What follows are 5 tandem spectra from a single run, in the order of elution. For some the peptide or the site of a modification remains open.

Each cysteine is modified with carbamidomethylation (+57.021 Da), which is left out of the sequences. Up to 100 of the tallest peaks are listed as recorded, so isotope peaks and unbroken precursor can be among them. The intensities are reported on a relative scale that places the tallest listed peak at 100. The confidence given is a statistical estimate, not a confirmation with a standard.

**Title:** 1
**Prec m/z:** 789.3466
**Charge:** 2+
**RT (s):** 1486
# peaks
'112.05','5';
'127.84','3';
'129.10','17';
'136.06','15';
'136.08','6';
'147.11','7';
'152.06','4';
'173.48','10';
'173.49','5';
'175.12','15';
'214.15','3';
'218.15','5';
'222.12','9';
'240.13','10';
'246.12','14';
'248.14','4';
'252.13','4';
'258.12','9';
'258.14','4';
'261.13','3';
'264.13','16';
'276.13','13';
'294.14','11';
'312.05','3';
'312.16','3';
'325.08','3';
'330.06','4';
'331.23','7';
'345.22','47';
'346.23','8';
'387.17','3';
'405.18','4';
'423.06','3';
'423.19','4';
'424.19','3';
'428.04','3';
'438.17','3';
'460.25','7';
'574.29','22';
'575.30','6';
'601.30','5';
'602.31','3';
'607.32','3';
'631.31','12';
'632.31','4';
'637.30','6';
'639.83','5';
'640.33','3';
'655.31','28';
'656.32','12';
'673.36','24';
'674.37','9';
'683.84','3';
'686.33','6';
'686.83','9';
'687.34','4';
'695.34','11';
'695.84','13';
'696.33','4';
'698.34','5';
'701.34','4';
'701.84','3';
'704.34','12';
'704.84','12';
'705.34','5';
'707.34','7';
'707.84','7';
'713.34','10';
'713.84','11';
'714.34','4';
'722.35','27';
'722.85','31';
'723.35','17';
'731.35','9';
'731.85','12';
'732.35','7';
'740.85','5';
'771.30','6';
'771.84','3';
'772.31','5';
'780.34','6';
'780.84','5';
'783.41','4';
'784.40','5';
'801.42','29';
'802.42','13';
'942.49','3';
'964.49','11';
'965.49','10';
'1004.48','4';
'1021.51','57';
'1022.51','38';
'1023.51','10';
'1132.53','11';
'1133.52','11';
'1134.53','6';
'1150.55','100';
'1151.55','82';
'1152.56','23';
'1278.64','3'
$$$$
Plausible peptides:
  MS(+79.97)KEGYQVNDGIR selected as M+1 [firm]
Calculated mass: 1575.6753 Da | Matched intensity: 53% | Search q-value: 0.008
Interpreted peaks:
175.12: y1+
345.22: y3+
460.25: y4+
574.29: y5+
673.36: y6+
801.42: y7+
964.49: y8+
1021.51: y9+
1150.55: y10+
1278.64: y11+
639.83: y11++
783.41: y7-H2O+
784.40: y7-NH3+
1004.48: y9-NH3+
1132.53: y10-H2O+
1133.52: y10-NH3+
631.31: y11-NH3++
240.13: internal-KE-H2O
258.14: internal-KE
136.08: imm. Y
346.23: y3+ isotope
575.30: y5+ isotope
640.33: y11++ isotope
674.37: y6+ isotope
802.42: y7+ isotope
965.49: y8+ isotope
1022.51: y9+ isotope
1023.51: y9+ 2nd isotope
1134.53: y10-NH3+ isotope
1151.55: y10+ isotope
1152.56: y10+ 2nd isotope

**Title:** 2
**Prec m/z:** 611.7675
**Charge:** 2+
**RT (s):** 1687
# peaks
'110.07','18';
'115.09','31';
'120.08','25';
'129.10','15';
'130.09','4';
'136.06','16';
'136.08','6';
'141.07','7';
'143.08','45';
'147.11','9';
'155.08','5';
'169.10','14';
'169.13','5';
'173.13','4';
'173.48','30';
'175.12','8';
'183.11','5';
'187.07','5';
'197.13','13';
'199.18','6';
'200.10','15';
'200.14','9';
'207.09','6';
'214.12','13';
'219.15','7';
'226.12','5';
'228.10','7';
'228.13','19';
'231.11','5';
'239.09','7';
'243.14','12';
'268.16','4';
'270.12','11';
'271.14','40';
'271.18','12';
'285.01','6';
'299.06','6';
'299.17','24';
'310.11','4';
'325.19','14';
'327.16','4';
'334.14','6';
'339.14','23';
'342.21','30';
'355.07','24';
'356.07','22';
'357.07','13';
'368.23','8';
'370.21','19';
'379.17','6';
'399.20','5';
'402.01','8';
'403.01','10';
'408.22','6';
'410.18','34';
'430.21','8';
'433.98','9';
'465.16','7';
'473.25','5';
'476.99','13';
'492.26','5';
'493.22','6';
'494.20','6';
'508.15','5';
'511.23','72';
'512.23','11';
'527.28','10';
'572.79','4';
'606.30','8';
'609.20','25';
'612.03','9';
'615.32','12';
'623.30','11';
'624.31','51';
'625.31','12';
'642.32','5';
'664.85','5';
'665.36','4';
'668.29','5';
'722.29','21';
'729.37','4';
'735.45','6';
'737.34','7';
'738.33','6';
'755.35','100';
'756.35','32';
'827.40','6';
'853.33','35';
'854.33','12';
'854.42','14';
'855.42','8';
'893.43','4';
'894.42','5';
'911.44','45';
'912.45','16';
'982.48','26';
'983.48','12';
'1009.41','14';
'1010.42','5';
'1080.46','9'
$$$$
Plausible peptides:
  AAAGVMITAS(+79.97)HN [firm]
Calculated mass: 1221.5213 Da | Precursor error: -0.7 ppm | Matched intensity: 61% | Termini: one end was not made by the enzyme
Interpreted peaks:
270.12: y2+
508.15: y4+
609.20: y5+
722.29: y6+
853.33: y7+
1009.41: y9+
1080.46: y10+
143.08: b2+
214.12: b3+
271.14: b4+
370.21: b5+
339.14: y3-H3PO4+
410.18: y4-H3PO4+
511.23: y5-H3PO4+
624.31: y6-H3PO4+
755.35: y7-H3PO4+
854.42: y8-H3PO4+
911.44: y9-H3PO4+
982.48: y10-H3PO4+
115.09: a2+
243.14: a4+
342.21: a5+
200.10: internal-AAG
228.13: internal-AGV
231.11: internal-VM
299.17: internal-AAGV
110.07: imm. H
512.23: y5-H3PO4+ isotope
625.31: y6-H3PO4+ isotope
756.35: y7-H3PO4+ isotope
854.33: y7+ isotope
855.42: y8-H3PO4+ isotope
912.45: y9-H3PO4+ isotope
983.48: y10-H3PO4+ isotope
1010.42: y9+ isotope

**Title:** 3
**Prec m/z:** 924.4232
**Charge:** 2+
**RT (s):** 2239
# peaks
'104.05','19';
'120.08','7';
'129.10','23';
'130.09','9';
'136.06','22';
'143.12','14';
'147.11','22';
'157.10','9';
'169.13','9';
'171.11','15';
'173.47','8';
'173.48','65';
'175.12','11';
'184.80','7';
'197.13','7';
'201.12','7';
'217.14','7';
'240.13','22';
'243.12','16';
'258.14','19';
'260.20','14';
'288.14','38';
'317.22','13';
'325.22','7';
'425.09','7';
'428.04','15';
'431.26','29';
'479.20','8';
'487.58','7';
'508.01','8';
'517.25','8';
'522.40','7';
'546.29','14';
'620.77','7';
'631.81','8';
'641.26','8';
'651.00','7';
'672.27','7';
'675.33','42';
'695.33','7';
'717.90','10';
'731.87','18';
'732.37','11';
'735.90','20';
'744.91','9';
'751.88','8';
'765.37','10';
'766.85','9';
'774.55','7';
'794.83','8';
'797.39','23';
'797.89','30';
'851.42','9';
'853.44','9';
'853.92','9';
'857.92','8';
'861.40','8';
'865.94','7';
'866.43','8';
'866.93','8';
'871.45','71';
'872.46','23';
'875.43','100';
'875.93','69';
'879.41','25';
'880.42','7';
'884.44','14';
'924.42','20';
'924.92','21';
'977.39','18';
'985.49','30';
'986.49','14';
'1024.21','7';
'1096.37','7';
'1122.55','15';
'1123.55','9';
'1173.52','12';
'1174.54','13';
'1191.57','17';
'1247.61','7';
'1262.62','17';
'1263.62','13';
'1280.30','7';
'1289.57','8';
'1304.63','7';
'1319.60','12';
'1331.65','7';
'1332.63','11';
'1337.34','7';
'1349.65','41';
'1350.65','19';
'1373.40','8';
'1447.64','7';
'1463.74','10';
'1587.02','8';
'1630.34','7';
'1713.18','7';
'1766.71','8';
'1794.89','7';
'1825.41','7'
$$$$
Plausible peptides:
  GVMISAS(+79.97)HNPVEDNGIK [firm]
Calculated mass: 1846.8285 Da | Precursor error: +1.8 ppm | Matched intensity: 63% | Termini: one end was not made by the enzyme
Interpreted peaks:
147.11: y1+
260.20: y2+
317.22: y3+
431.26: y4+
546.29: y5+
675.33: y6+
871.45: y8+
985.49: y9+
1122.55: y10+
157.10: b2+
288.14: b3+
977.39: b9+
1173.52: b11+
794.83: b15++
130.09: y1-NH3+
853.44: y8-H2O+
1191.57: y11-H3PO4+
1262.62: y12-H3PO4+
631.81: y12-H3PO4++
1349.65: y13-H3PO4+
731.87: y14-H3PO4++
797.39: y15-H3PO4++
765.37: b8-H3PO4+
879.41: b9-H3PO4+
1319.60: b13-H3PO4+
129.10: a2+
875.43: parent-H3PO4++
924.42: parent++
143.12: internal-GI-CO
169.13: internal-PV-CO
171.11: internal-GI
197.13: internal-PV
201.12: internal-IS
104.05: imm. M
732.37: y14-H3PO4++ isotope
797.89: y15-H3PO4++ isotope
872.46: y8+ isotope
875.93: parent-H3PO4++ isotope
880.42: b9-H3PO4+ isotope
924.92: parent++ isotope
986.49: y9+ isotope
1123.55: y10+ isotope
1263.62: y12-H3PO4+ isotope
1350.65: y13-H3PO4+ isotope

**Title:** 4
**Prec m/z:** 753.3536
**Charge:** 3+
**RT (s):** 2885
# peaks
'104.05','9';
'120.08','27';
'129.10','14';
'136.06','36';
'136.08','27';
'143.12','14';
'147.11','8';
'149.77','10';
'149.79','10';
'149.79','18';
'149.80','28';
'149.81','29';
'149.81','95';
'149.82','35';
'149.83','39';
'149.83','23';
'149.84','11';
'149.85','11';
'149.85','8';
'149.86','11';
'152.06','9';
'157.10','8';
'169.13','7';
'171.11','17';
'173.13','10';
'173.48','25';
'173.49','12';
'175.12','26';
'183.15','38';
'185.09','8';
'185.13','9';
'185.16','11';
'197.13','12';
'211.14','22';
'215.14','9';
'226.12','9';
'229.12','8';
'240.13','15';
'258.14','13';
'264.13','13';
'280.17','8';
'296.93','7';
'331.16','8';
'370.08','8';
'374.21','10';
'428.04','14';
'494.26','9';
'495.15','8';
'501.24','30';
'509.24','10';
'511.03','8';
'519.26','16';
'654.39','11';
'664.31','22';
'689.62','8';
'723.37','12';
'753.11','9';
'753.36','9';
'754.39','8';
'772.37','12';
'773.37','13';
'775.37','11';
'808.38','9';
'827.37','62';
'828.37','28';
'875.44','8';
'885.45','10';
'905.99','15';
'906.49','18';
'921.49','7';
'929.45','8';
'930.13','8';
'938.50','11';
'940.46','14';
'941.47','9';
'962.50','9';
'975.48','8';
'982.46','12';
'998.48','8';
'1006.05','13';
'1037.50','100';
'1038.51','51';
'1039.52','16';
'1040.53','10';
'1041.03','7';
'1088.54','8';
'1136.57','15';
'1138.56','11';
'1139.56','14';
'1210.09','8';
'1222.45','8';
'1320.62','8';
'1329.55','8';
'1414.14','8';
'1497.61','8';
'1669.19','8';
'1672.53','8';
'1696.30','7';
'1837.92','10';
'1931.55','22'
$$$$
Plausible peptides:
  MGKPTFY(+79.97)ITTPIYYPNDR selected as M+1 [speculative]
  MGKPTFYITT(+79.97)PIYYPNDR selected as M+1 [speculative]
  MGKPT(+79.97)FYITTPIYYPNDR selected as M+1 [speculative]
  MGKPTFYIT(+79.97)TPIYYPNDR selected as M+1 [speculative]
Interpreted peaks, taking the likeliest candidate:
175.12: y1+
501.24: y4+
664.31: y5+
827.37: y6+
940.46: y7+
1037.50: y8+
519.26: y8++
1138.56: y9+
374.21: internal-PIY
104.05: imm. M
120.08: imm. F
136.08: imm. Y
828.37: y6+ isotope
1038.51: y8+ isotope
1139.56: y9+ isotope

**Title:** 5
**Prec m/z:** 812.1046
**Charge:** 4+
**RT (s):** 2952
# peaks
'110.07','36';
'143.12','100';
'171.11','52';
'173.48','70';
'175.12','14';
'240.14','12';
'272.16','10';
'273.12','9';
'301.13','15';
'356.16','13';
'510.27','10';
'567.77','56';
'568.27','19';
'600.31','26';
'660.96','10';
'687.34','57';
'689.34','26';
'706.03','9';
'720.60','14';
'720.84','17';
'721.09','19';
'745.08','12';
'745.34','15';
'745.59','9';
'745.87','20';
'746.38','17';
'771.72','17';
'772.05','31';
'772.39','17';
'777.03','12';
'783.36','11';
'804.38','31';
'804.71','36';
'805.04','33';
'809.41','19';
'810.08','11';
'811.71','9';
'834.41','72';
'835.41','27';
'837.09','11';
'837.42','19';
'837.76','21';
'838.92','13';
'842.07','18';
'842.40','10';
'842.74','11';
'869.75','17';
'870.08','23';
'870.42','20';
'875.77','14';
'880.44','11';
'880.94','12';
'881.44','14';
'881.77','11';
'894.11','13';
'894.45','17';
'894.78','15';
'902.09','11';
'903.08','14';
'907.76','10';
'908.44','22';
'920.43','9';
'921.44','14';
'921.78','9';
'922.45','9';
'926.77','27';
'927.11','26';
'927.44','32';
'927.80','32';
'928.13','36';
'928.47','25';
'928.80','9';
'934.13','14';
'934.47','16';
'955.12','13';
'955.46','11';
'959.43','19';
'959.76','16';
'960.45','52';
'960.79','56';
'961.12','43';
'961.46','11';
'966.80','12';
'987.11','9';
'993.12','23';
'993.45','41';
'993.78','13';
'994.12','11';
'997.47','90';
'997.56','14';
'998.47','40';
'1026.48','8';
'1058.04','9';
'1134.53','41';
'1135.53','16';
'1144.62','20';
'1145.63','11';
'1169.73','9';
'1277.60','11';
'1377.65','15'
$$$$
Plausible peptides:
  AVTGNT(+79.97)IT(+79.97)DRQAT(+79.97)SVLGSVHYFSPEQAR [fair]
  AVTGNT(+79.97)IT(+79.97)DRQATS(+79.97)VLGSVHYFSPEQAR [speculative]
  AVT(+79.97)GNT(+79.97)ITDRQAT(+79.97)SVLGSVHYFSPEQAR [speculative]
Interpreted peaks, taking the likeliest candidate:
175.12: y1+
600.31: y5+
687.34: y6+
834.41: y7+
997.47: y8+
1134.53: y9+
567.77: y9++
1377.65: y12+
689.34: y12++
745.87: y13++
838.92: y15++
171.11: b2+
272.16: b3+
880.44: y16-H3PO4++
920.43: y16-H2O++
1058.04: y19-H3PO4++
143.12: a2+
273.12: internal-TGN
301.13: internal-HY
110.07: imm. H
568.27: y9++ isotope
746.38: y13++ isotope
835.41: y7+ isotope
880.94: y16-H3PO4++ isotope
881.44: y16-H3PO4++ 2nd isotope
998.47: y8+ isotope
1135.53: y9+ isotope

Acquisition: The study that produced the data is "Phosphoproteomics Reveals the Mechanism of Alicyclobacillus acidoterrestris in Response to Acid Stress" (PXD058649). The sample comes from Alicyclobacillus acidoterrestris. Sample conditions: material: cells; medium: AAM medium. The sample was digested using trypsin. Instrument used: Q Exactive HF. Fragmentation used: HCD.